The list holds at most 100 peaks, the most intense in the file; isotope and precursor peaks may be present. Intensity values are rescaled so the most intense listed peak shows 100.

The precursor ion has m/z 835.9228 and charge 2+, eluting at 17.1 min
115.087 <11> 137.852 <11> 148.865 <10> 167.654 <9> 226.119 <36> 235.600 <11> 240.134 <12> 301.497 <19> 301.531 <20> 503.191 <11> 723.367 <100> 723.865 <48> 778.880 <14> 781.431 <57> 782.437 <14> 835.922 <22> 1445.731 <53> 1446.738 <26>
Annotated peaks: 781.431 y7 | 1445.731 y14 | 723.367 y14 2+ | 226.119 b2 +PQ | 778.880 y15-NH3 2+ | 835.922 precursor 2+ | 240.134 int PAA | 723.865 y14 2+ isotope | 782.437 y7 isotope | 1446.738 y14 isotope
Suggested sequence: PQPAANSSHPHSATLR
Certainty: 60%
Lower-ranked matches: none of these (confidence 40%)
Neutral mass: 1669.831 Da

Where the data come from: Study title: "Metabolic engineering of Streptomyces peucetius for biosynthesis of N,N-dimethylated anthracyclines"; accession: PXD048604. Species of origin: Streptomyces peucetius subsp. caesius. Digestion enzyme: trypsin. Acquisition details: instrument Q Exactive HF, fragmentation HCD.